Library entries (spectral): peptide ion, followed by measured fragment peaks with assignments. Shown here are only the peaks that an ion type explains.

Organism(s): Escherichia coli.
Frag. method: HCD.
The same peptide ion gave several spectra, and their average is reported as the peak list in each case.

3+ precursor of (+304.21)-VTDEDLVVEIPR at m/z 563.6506
102.056 [0.15] E immonium
157.110 [0.02] y1-H2O
158.094 [0.08] y1-NH3
171.150 [0.15] internal VV-CO
175.120 [0.34] y1
185.166 [0.06] internal LV-CO
199.073 [0.03] internal TD-H2O
199.146 [0.10] internal VV
201.125 [0.16] internal DL-CO
213.162 [0.03] internal LV
217.083 [0.14] internal TD
227.068 [0.04] internal DE-H2O
229.120 [0.21] internal DL
245.079 [0.11] internal DE
255.147 [0.57] y2-NH3
272.174 [0.36] y2
305.211 [0.22] tag ion
328.190 [0.07] internal DLV
342.205 [0.02] internal VEI
346.128 [0.03] internal TDE
360.107 [0.04] internal DED
376.287 [0.07] a1
385.259 [0.40] y3
404.281 [0.60] b1
441.278 [0.03] internal LVVE
461.155 [0.06] internal TDED
496.290 [0.07] y4-H2O
505.331 [0.07] b2
514.303 [0.52] y4
613.373 [0.90] y5
620.358 [0.26] b3
712.442 [0.38] y6
749.405 [0.10] b4
825.526 [0.05] y7
864.430 [1.00] b5
940.552 [0.04] y8
977.513 [0.25] b6
1076.583 [0.04] b7
Posterior probability: 99%